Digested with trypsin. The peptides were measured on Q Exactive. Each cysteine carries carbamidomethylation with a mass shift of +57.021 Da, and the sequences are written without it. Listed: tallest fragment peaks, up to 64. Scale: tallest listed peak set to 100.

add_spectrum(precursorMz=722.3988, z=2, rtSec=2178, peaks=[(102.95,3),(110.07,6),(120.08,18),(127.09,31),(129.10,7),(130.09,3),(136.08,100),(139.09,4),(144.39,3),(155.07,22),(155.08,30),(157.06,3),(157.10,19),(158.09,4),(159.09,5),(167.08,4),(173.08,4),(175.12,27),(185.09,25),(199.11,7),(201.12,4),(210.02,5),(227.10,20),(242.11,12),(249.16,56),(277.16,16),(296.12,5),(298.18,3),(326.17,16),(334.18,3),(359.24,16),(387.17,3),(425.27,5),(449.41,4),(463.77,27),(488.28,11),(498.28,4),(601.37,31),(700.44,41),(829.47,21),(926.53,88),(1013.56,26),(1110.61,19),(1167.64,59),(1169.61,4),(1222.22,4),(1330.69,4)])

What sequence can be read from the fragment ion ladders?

Precursor m/z 722.3988, charge 2+, neutral mass 1442.783 Da.

The y-ion series, read from the C-terminus, with a start of 19.018 (water plus a proton):
y1 175.12: +156.10 = R
y3 359.24: +184.12 = a gap that could be A + L/I
y4 488.28: +129.04 = E
y5 601.37: +113.09 = L/I
y6 700.44: +99.07 = V
y7 829.47: +129.03 = E
y8 926.53: +97.06 = P
y9 1013.56: +87.03 = S
y10 1110.61: +97.05 = P
y11 1167.64: +57.03 = G
y12 1330.69: +163.05 = Y
The whole peptide (MH+) lies 113.10 above the last y ion, matching L/I

In the b series, reading runs from the N-terminus and begins at a proton (1.007):
b2 277.16: +276.15 = a gap that could be L/I + Y
b3 334.18: +57.02 = G

The steps fix LYGPSPEVLE[184.12]R, where a mass stands for residues that they leave open. L is written for L/I.

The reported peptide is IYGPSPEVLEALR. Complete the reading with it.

- AL: calculated 184.121, observed 184.12
Whole peptide: calculated 1442.777 Da, measured 1442.783.

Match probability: 0.99
Fragment matches: 127.09 (int. GP-CO) | 136.08 (imm Y) | 155.08 (int. GP) | 157.10 (int. PS-CO) | 158.09 (y1-NH3) | 167.08 (int. PS-H2O) | 175.12 (y1) | 185.09 (int. PS) | 199.11 (int. PE-CO) | 227.10 (int. PE) | 242.11 (int. GPS) | 249.16 (a2) | 277.16 (b2) | 326.17 (int. PEV) | 334.18 (b3) | 359.24 (y3) | 463.77 (y8 2+) | 488.28 (y4) | 498.28 (y9-H2O 2+) | 601.37 (y5) | 700.44 (y6) | 829.47 (y7) | 926.53 (y8) | 1013.56 (y9) | 1110.61 (y10) | 1167.64 (y11) | 1330.69 (y12)